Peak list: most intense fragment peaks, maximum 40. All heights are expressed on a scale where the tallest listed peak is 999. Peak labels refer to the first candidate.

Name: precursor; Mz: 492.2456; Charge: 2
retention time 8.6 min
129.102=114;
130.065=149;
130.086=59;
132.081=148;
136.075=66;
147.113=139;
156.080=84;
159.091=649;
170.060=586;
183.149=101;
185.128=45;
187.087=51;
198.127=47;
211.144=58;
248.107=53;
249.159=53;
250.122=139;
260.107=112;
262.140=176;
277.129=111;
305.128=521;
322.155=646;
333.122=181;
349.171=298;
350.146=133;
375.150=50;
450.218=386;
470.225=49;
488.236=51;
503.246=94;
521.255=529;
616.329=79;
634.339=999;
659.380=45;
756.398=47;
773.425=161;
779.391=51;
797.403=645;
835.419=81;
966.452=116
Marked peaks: y1 = 147.113 | y2 = 262.140 | y3 = 349.171 | y4 = 450.218 | y5 = 521.255 | y6 = 634.339 | y7 = 797.403 | b2 = 350.146 | y1-H2O = 129.102 | y1-NH3 = 130.086 | y5-H2O = 503.246 | y6-H2O = 616.329 | y7-H2O = 779.391 | a2 = 322.155 | internal LA = 185.128 | internal ATSD = 375.150 | Imm-Y = 136.075 | Imm-W = 159.091
Best hit: WYLATSDK
Conf.: 99%
Other contenders: none close
Modifications: none
Calculated mass: 982.4760 Da
Residues the ladder does not order: none

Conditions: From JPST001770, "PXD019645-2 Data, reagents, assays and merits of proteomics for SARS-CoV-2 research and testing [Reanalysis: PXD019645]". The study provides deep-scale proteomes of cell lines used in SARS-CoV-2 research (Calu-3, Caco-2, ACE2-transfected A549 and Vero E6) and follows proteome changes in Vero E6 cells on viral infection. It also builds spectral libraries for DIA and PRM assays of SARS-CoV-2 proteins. The protease used was trypsin. The instrument was Orbitrap Fusion Lumos.